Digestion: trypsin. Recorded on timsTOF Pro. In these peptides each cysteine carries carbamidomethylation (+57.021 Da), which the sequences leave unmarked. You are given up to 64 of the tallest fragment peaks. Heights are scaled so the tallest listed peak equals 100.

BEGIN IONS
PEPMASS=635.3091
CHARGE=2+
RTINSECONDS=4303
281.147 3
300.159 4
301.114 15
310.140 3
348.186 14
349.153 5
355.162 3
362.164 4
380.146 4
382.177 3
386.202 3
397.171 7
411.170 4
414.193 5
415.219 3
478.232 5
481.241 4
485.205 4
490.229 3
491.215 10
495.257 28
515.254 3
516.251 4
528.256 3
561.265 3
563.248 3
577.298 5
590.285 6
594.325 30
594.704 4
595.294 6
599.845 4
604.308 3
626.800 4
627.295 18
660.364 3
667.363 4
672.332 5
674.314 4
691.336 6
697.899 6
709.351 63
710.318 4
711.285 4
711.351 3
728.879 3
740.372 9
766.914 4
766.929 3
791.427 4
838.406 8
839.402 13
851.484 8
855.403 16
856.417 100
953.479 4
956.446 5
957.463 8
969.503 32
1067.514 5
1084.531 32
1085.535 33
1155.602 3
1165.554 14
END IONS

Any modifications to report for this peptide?
No reportable modification.

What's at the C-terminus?
Lysine, symbol K.

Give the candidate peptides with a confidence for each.
NADLFDVFNSK (very strong, 99%)

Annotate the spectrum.
y7 856.42; y6 709.35; y9 isotope 1085.54; y9 1084.53; y8 969.50; y5 594.33; y4 495.26; b3 301.11; y3 348.19; y7-NH3 839.40; int DLFD 491.22; y7-H2O 838.41; b4-NH3 397.17; y6-H2O 691.34; int FNS 349.15; y5-NH3 577.30; b4 414.19; y4-NH3 478.23; y9-NH3 1067.51; parent-NH3^2 626.80; b5 561.27; a4 386.20

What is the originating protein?
Uncharacterized protein (EDS130_LOCUS15035, A0A814H1X1, Adineta ricciae), residues 635 to 645 (shared; other genes: 1).

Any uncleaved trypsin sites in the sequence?
Zero.

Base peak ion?
m/z 856.417 = y7; the last 7 residues (FDVFNSK), charge 1+.

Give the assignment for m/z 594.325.
The signal at m/z 594.325 is annotated y5: the last 5 residues (VFNSK), charge 1+.